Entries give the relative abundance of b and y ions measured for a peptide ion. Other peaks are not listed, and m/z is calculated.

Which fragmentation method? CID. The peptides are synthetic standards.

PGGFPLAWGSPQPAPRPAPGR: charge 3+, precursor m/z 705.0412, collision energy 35
(1657.892 m/z, 1) "y16"
(1544.808 m/z, 1) "y15"
(1363.679 m/z, 1) "b14"
(1230.670 m/z, 5) "y12"
(1195.589 m/z, 2) "b12"
(1143.638 m/z, 2) "y11"
(1067.531 m/z, 14) "b11"
(1046.585 m/z, 3) "y10"
(1008.532 m/z, 120) "y20^2+"
(980.021 m/z, 17) "y19^2+"
(970.478 m/z, 20) "b10"
(970.002 m/z, 7) "b20^2+"
(951.510 m/z, 17) "y18^2+"
(941.492 m/z, 8) "b19^2+"
(918.527 m/z, 1) "y9"
(892.965 m/z, 16) "b18^2+"
(883.446 m/z, 16) "b9"
(877.976 m/z, 999) "y17^2+"
(857.447 m/z, 13) "b17^2+"
(829.450 m/z, 71) "y16^2+"
(826.425 m/z, 63) "b8"
(821.474 m/z, 11) "y8"
(808.920 m/z, 11) "b16^2+"
(772.908 m/z, 200) "y15^2+"
(750.437 m/z, 3) "y7"
(737.389 m/z, 382) "y14^2+"
(653.384 m/z, 11) "y6"
(644.349 m/z, 366) "y13^2+"
(640.345 m/z, 94) "b7"
(615.839 m/z, 43) "y12^2+"
(572.323 m/z, 75) "y11^2+"
(569.308 m/z, 43) "b6"
(497.283 m/z, 12) "y5"
(459.767 m/z, 12) "y9^2+"
(456.224 m/z, 13) "b5"
(411.241 m/z, 2) "y8^2+"
(400.230 m/z, 6) "y4"
(359.171 m/z, 77) "b4"
(329.193 m/z, 5) "y3"
(327.196 m/z, 2) "y6^2+"
(249.145 m/z, 1) "y5^2+"
(232.140 m/z, 1) "y2"
(212.103 m/z, 21) "b3"
(200.619 m/z, 1) "y4^2+"

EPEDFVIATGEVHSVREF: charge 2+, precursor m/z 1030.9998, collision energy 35
(1895.913 m/z, 1) "b17"
(1834.897 m/z, 6) "y16"
(1766.871 m/z, 2) "b16"
(1705.854 m/z, 15) "y15"
(1610.770 m/z, 90) "b15"
(1590.828 m/z, 54) "y14"
(1511.701 m/z, 51) "b14"
(1443.759 m/z, 166) "y13"
(1424.669 m/z, 166) "b13"
(1344.691 m/z, 625) "y12"
(1287.610 m/z, 71) "b12"
(1231.607 m/z, 999) "y11"
(1188.542 m/z, 55) "b11"
(1160.569 m/z, 555) "y10"
(1059.522 m/z, 513) "y9"
(1059.499 m/z, 513) "b10"
(1002.500 m/z, 169) "y8"
(1002.478 m/z, 169) "b9"
(966.479 m/z, 405) "y17^2+"
(948.460 m/z, 133) "b17^2+"
(917.952 m/z, 123) "y16^2+"
(901.430 m/z, 67) "b8"
(873.458 m/z, 288) "y7"
(853.431 m/z, 171) "y15^2+"
(830.393 m/z, 99) "b7"
(805.888 m/z, 6) "b15^2+"
(795.917 m/z, 441) "y14^2+"
(774.389 m/z, 544) "y6"
(756.354 m/z, 28) "b14^2+"
(722.383 m/z, 43) "y13^2+"
(717.309 m/z, 106) "b6"
(672.849 m/z, 56) "y12^2+"
(637.330 m/z, 405) "y5"
(618.241 m/z, 37) "b5"
(616.307 m/z, 21) "y11^2+"
(550.298 m/z, 103) "y4"
(530.265 m/z, 7) "y9^2+"
(471.172 m/z, 9) "b4"
(451.230 m/z, 212) "y3"
(356.145 m/z, 11) "b3"
(295.129 m/z, 1) "y2"

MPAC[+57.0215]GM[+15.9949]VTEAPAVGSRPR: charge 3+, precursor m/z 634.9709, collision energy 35
(1331.579 m/z, 1) "b13"
(1232.511 m/z, 7) "b12"
(1140.612 m/z, 11) "y11"
(1064.421 m/z, 27) "b10"
(1039.564 m/z, 1) "y10"
(993.384 m/z, 61) "b9"
(910.522 m/z, 18) "y9"
(886.433 m/z, 862) "y17^2+"
(864.897 m/z, 27) "b17^2+"
(864.341 m/z, 27) "b8"
(839.485 m/z, 230) "y8"
(837.906 m/z, 999) "y16^2+"
(816.371 m/z, 28) "b16^2+"
(802.388 m/z, 680) "y15^2+"
(763.294 m/z, 31) "b7"
(742.432 m/z, 17) "y7"
(722.372 m/z, 608) "y14^2+"
(693.862 m/z, 63) "y13^2+"
(671.395 m/z, 21) "y6"
(664.225 m/z, 25) "b6"
(620.344 m/z, 184) "y12^2+"
(572.326 m/z, 34) "y5"
(570.810 m/z, 216) "y11^2+"
(520.286 m/z, 108) "y10^2+"
(517.190 m/z, 15) "b5"
(515.305 m/z, 15) "y4"
(460.168 m/z, 61) "b4"
(455.764 m/z, 427) "y9^2+"
(428.273 m/z, 14) "y3"
(420.246 m/z, 103) "y8^2+"
(336.201 m/z, 19) "y6^2+"
(300.138 m/z, 122) "b3"
(286.667 m/z, 6) "y5^2+"
(272.172 m/z, 32) "y2"
(258.156 m/z, 10) "y4^2+"
(229.101 m/z, 37) "b2"

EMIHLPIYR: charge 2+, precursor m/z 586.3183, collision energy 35
(1042.587 m/z, 16) "y8"
(997.518 m/z, 61) "b8"
(911.546 m/z, 52) "y7"
(834.454 m/z, 39) "b7"
(798.462 m/z, 303) "y6"
(721.370 m/z, 26) "b6"
(661.403 m/z, 453) "y5"
(624.317 m/z, 293) "b5"
(548.319 m/z, 999) "y4"
(521.797 m/z, 136) "y8^2+"
(511.233 m/z, 205) "b4"
(456.277 m/z, 203) "y7^2+"
(451.266 m/z, 290) "y3"
(399.735 m/z, 394) "y6^2+"
(374.174 m/z, 37) "b3"
(361.189 m/z, 9) "b6^2+"
(338.182 m/z, 57) "y2"
(331.205 m/z, 15) "y5^2+"
(261.090 m/z, 69) "b2"
(256.120 m/z, 16) "b4^2+"
(175.119 m/z, 65) "y1"

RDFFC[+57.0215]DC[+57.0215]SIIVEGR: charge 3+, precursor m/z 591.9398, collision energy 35
(1413.629 m/z, 1) "b11"
(1314.561 m/z, 4) "b10"
(1201.476 m/z, 90) "b9"
(1088.392 m/z, 61) "b8"
(1048.509 m/z, 9) "y9"
(1001.360 m/z, 35) "b7"
(933.482 m/z, 10) "y8"
(841.330 m/z, 27) "b6"
(809.355 m/z, 1) "y13^2+"
(800.350 m/z, 15) "b13^2+"
(773.452 m/z, 117) "y7"
(771.839 m/z, 209) "b12^2+"
(726.303 m/z, 31) "b5"
(707.318 m/z, 270) "b11^2+"
(686.420 m/z, 95) "y6"
(678.308 m/z, 4) "y11^2+"
(657.784 m/z, 723) "b10^2+"
(604.774 m/z, 15) "y10^2+"
(601.242 m/z, 232) "b9^2+"
(573.336 m/z, 999) "y5"
(566.272 m/z, 44) "b4"
(544.700 m/z, 106) "b8^2+"
(524.758 m/z, 41) "y9^2+"
(501.184 m/z, 85) "b7^2+"
(467.245 m/z, 17) "y8^2+"
(460.251 m/z, 614) "y4"
(421.169 m/z, 20) "b6^2+"
(419.204 m/z, 17) "b3"
(387.229 m/z, 21) "y7^2+"
(363.655 m/z, 11) "b5^2+"
(361.183 m/z, 225) "y3"
(343.713 m/z, 62) "y6^2+"
(287.171 m/z, 88) "y5^2+"
(272.135 m/z, 8) "b2"
(232.140 m/z, 87) "y2"
(230.629 m/z, 3) "y4^2+"
(210.106 m/z, 1) "b3^2+"
(175.119 m/z, 4) "y1"

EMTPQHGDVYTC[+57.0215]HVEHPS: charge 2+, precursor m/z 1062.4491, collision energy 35
(1784.737 m/z, 37) "b15"
(1762.760 m/z, 34) "y15"
(1655.694 m/z, 56) "b14"
(1556.626 m/z, 35) "b13"
(1537.649 m/z, 121) "y13"
(1419.567 m/z, 92) "b12"
(1400.590 m/z, 714) "y12"
(1259.536 m/z, 141) "b11"
(1228.542 m/z, 739) "y10"
(1158.488 m/z, 164) "b10"
(1129.473 m/z, 450) "y9"
(1009.928 m/z, 139) "b17^2+"
(995.425 m/z, 747) "b9"
(966.410 m/z, 620) "y8"
(932.408 m/z, 999) "y16^2+"
(896.357 m/z, 476) "b8"
(892.872 m/z, 272) "b15^2+"
(865.362 m/z, 290) "y7"
(833.357 m/z, 187) "y14^2+"
(781.330 m/z, 763) "b7"
(769.328 m/z, 990) "y13^2+"
(724.308 m/z, 349) "b6"
(710.287 m/z, 17) "b12^2+"
(705.331 m/z, 290) "y6"
(700.799 m/z, 10) "y12^2+"
(672.288 m/z, 45) "y11^2+"
(630.272 m/z, 23) "b11^2+"
(587.249 m/z, 31) "b5"
(579.748 m/z, 19) "b10^2+"
(568.273 m/z, 224) "y5"
(498.216 m/z, 13) "b9^2+"
(469.204 m/z, 183) "y4"
(459.191 m/z, 17) "b4"
(340.162 m/z, 157) "y3"

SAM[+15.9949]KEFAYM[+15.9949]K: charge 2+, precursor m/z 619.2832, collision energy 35
(1091.454 m/z, 189) "b9"
(1079.490 m/z, 64) "y8"
(944.418 m/z, 262) "b8"
(932.455 m/z, 461) "y7"
(804.360 m/z, 620) "y6"
(781.355 m/z, 185) "b7"
(710.318 m/z, 171) "b6"
(675.317 m/z, 535) "y5"
(575.767 m/z, 153) "y9^2+"
(563.249 m/z, 257) "b5"
(546.230 m/z, 156) "b9^2+"
(540.249 m/z, 999) "y8^2+"
(528.249 m/z, 327) "y4"
(472.713 m/z, 16) "b8^2+"
(466.731 m/z, 57) "y7^2+"
(457.212 m/z, 292) "y3"
(434.207 m/z, 107) "b4"
(391.181 m/z, 6) "b7^2+"
(338.162 m/z, 3) "y5^2+"
(306.112 m/z, 105) "b3"
(294.148 m/z, 200) "y2"
(282.128 m/z, 11) "b5^2+"

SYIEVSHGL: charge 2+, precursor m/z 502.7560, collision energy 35
(917.473 m/z, 1) "y8"
(873.410 m/z, 33) "b8"
(816.389 m/z, 58) "b7"
(754.409 m/z, 999) "y7"
(679.330 m/z, 66) "b6"
(641.325 m/z, 736) "y6"
(592.298 m/z, 142) "b5"
(512.283 m/z, 239) "y5"
(493.229 m/z, 468) "b4"
(459.240 m/z, 39) "y8^2+"
(437.209 m/z, 157) "b8^2+"
(413.214 m/z, 298) "y4"
(377.708 m/z, 291) "y7^2+"
(364.187 m/z, 259) "b3"
(326.182 m/z, 138) "y3"
(321.166 m/z, 1) "y6^2+"
(251.103 m/z, 489) "b2"
(207.111 m/z, 1) "y4^2+"
(189.123 m/z, 31) "y2"

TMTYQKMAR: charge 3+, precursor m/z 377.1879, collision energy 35
(897.461 m/z, 1) "y7"
(796.413 m/z, 1) "y6"
(753.360 m/z, 1) "b6"
(633.350 m/z, 7) "y5"
(625.265 m/z, 1) "b5"
(514.754 m/z, 82) "y8^2+"
(497.206 m/z, 5) "b4"
(478.222 m/z, 5) "b8^2+"
(449.234 m/z, 999) "y7^2+"
(442.704 m/z, 5) "b7^2+"
(398.710 m/z, 23) "y6^2+"
(377.197 m/z, 3) "y3"
(377.184 m/z, 3) "b6^2+"
(334.143 m/z, 7) "b3"
(317.179 m/z, 7) "y5^2+"
(253.149 m/z, 9) "y4^2+"
(246.156 m/z, 11) "y2"
(233.095 m/z, 71) "b2"
(189.102 m/z, 5) "y3^2+"
(175.119 m/z, 11) "y1"
(123.582 m/z, 1) "y2^2+"

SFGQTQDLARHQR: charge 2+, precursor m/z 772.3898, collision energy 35
(1369.661 m/z, 672) "b12"
(1252.651 m/z, 13) "y10"
(1241.602 m/z, 308) "b11"
(1124.592 m/z, 48) "y9"
(1104.543 m/z, 525) "b10"
(1023.544 m/z, 42) "y8"
(948.442 m/z, 21) "b9"
(895.486 m/z, 152) "y7"
(877.405 m/z, 96) "b8"
(780.459 m/z, 999) "y6"
(764.321 m/z, 859) "b7"
(685.334 m/z, 317) "b12^2+"
(667.375 m/z, 166) "y5"
(655.340 m/z, 359) "y11^2+"
(649.294 m/z, 137) "b6"
(621.305 m/z, 68) "b11^2+"
(596.338 m/z, 165) "y4"
(562.800 m/z, 181) "y9^2+"
(521.235 m/z, 106) "b5"
(512.276 m/z, 201) "y8^2+"
(448.246 m/z, 96) "y7^2+"
(440.236 m/z, 713) "y3"
(420.188 m/z, 91) "b4"
(390.733 m/z, 492) "y6^2+"
(303.178 m/z, 135) "y2"
(292.129 m/z, 33) "b3"
(235.108 m/z, 36) "b2"

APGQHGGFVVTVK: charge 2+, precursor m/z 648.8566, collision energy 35
(1225.669 m/z, 1) "y12"
(1150.600 m/z, 163) "b12"
(1128.616 m/z, 91) "y11"
(1071.595 m/z, 46) "y10"
(1051.532 m/z, 107) "b11"
(950.484 m/z, 206) "b10"
(943.536 m/z, 421) "y9"
(851.416 m/z, 120) "b9"
(806.477 m/z, 471) "y8"
(752.347 m/z, 50) "b8"
(749.456 m/z, 98) "y7"
(692.434 m/z, 32) "y6"
(613.338 m/z, 729) "y12^2+"
(605.279 m/z, 142) "b7"
(575.804 m/z, 57) "b12^2+"
(564.812 m/z, 999) "y11^2+"
(548.258 m/z, 79) "b6"
(545.366 m/z, 55) "y5"
(536.301 m/z, 131) "y10^2+"
(526.270 m/z, 88) "b11^2+"
(491.236 m/z, 135) "b5"
(475.746 m/z, 37) "b10^2+"
(472.272 m/z, 297) "y9^2+"
(446.297 m/z, 97) "y4"
(426.212 m/z, 30) "b9^2+"
(376.677 m/z, 24) "b8^2+"
(375.231 m/z, 12) "y7^2+"
(354.177 m/z, 87) "b4"
(347.229 m/z, 131) "y3"
(303.143 m/z, 8) "b7^2+"
(246.181 m/z, 48) "y2"
(226.119 m/z, 10) "b3"

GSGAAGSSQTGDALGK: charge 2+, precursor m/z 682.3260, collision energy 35
(1219.591 m/z, 11) "y14"
(1217.539 m/z, 47) "b15"
(1162.570 m/z, 24) "y13"
(1160.518 m/z, 253) "b14"
(1091.533 m/z, 418) "y12"
(1047.434 m/z, 115) "b13"
(1020.496 m/z, 999) "y11"
(976.397 m/z, 136) "b12"
(963.474 m/z, 382) "y10"
(876.442 m/z, 559) "y9"
(861.370 m/z, 27) "b11"
(804.348 m/z, 75) "b10"
(789.410 m/z, 168) "y8"
(703.301 m/z, 70) "b9"
(661.352 m/z, 432) "y7"
(653.815 m/z, 29) "y15^2+"
(610.299 m/z, 222) "y14^2+"
(581.789 m/z, 41) "y13^2+"
(575.242 m/z, 51) "b8"
(560.304 m/z, 304) "y6"
(546.270 m/z, 171) "y12^2+"
(510.751 m/z, 14) "y11^2+"
(503.282 m/z, 58) "y5"
(488.210 m/z, 63) "b7"
(482.241 m/z, 9) "y10^2+"
(401.178 m/z, 67) "b6"
(395.209 m/z, 11) "y8^2+"
(388.255 m/z, 171) "y4"
(344.156 m/z, 212) "b5"
(317.218 m/z, 130) "y3"
(273.119 m/z, 99) "b4"
(204.134 m/z, 128) "y2"
(202.082 m/z, 4) "b3"

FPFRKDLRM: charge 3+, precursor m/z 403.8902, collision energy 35
(965.535 m/z, 1) "y7"
(818.466 m/z, 1) "y6"
(791.420 m/z, 5) "b6"
(676.393 m/z, 3) "b5"
(662.365 m/z, 5) "y5"
(548.298 m/z, 11) "b4"
(534.270 m/z, 24) "y4"
(531.797 m/z, 999) "y8^2+"
(530.806 m/z, 6) "b8^2+"
(483.271 m/z, 313) "y7^2+"
(452.756 m/z, 1) "b7^2+"
(419.243 m/z, 127) "y3"
(409.737 m/z, 6) "y6^2+"
(396.214 m/z, 30) "b6^2+"
(392.197 m/z, 24) "b3"
(338.700 m/z, 23) "b5^2+"
(331.686 m/z, 4) "y5^2+"
(306.159 m/z, 5) "y2"
(274.653 m/z, 6) "b4^2+"
(267.639 m/z, 3) "y4^2+"
(245.128 m/z, 32) "b2"
(210.125 m/z, 1) "y3^2+"
(150.058 m/z, 3) "y1"

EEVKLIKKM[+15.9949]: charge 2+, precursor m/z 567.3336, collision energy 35
(1004.617 m/z, 15) "y8"
(968.614 m/z, 107) "b8"
(875.575 m/z, 59) "y7"
(840.519 m/z, 135) "b7"
(776.506 m/z, 142) "y6"
(712.424 m/z, 142) "b6"
(648.411 m/z, 300) "y5"
(599.340 m/z, 76) "b5"
(535.327 m/z, 999) "y4"
(502.812 m/z, 78) "y8^2+"
(486.256 m/z, 30) "b4"
(484.811 m/z, 214) "b8^2+"
(438.291 m/z, 517) "y7^2+"
(422.243 m/z, 168) "y3"
(420.763 m/z, 4) "b7^2+"
(388.757 m/z, 65) "y6^2+"
(358.161 m/z, 57) "b3"
(356.716 m/z, 14) "b6^2+"
(294.148 m/z, 140) "y2"
(268.167 m/z, 1) "y4^2+"
(259.092 m/z, 80) "b2"
(243.632 m/z, 1) "b4^2+"
(166.053 m/z, 43) "y1"